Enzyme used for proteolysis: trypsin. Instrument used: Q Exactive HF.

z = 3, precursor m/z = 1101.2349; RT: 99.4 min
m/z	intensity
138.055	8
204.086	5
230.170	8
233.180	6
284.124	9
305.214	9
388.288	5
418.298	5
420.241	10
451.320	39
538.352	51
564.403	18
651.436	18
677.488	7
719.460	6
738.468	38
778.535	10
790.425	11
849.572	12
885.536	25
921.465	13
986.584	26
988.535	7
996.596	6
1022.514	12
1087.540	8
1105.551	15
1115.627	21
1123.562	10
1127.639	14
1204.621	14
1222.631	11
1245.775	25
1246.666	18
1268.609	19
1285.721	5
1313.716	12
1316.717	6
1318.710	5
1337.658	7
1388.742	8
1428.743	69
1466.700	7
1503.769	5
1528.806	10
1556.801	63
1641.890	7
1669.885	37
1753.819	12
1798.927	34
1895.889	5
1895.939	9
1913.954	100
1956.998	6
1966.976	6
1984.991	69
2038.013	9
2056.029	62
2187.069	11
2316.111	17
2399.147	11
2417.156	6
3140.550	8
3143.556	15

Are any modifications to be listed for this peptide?
Yes - a TMTpro tag on the N-terminus, a TMTpro tag on K2 and a TMTpro tag on K21.

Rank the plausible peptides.
(tmtpro)-DK(tmtpro)GSMWDQLEDAAMETFSISK(tmtpro)
Estimated probability: 99%

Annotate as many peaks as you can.
cleaved tag at 305.214; b1 at 420.241; y1 at 451.320; y2 at 538.352; y3 at 651.436; y4 at 738.468; y5 at 885.536; y6 at 986.584; b4 at 996.596; y7 at 1115.627; b5 at 1127.639; y8 at 1246.666; a6 at 1285.721; b6 at 1313.716; y10 at 1388.742; b7 at 1428.743; y11 at 1503.769; a8 at 1528.806; b8 at 1556.801; a9 at 1641.890; b9 at 1669.885; b10 at 1798.927; b11-H2O at 1895.939; b11 at 1913.954; a12 at 1956.998; b12-H2O at 1966.976; b12 at 1984.991; b13-H2O at 2038.013; b13 at 2056.029; b14 at 2187.069; b15 at 2316.111; b16-H2O at 2399.147; b16 at 2417.156

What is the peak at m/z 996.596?
Peak m/z 996.596 -> b4: the first 4 residues (DKGS), charge 1+.